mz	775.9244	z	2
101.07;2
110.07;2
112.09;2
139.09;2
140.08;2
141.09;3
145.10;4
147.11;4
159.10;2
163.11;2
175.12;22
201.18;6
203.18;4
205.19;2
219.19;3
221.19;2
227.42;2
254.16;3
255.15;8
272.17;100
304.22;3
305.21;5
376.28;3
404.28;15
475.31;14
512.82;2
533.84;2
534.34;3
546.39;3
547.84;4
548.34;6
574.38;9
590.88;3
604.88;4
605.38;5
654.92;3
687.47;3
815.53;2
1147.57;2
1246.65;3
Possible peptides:
#1 (itraq8)-VAVIQFSDDPR, 0.99
Calculated mass: 1549.8407 Da | Mass error: -4.2 ppm | Matched intensity: 72% | Cleavages seen: 7 of 10 | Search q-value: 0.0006 | Observed mass: 1549.834 Da | Order not shown by the fragments: F6-D9
Annotation:
| m/z | ion |
|---|---|
| 175.12 | y1 |
| 272.17 | y2 |
| 1147.57 | y10 |
| 404.28 | b1 |
| 475.31 | b2 |
| 574.38 | b3 |
| 687.47 | b4 |
| 815.53 | b5 |
| 254.16 | y2-H2O |
| 255.15 | y2-NH3 |
| 376.28 | a1 |
| 546.39 | a3 |
| 101.07 | imm. Q |
| 112.09 | imm. R-NH3 |
| 305.21 | whole tag |

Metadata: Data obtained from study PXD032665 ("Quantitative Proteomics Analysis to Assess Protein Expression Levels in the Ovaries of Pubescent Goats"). This sample is of Capra hircus origin. Sample conditions: strain: Anhui white goat; material: ovary; itraq mix: prepubertal and pubertal ovaries. Enzyme used for proteolysis: trypsin. Spectrometer: Q Exactive HF.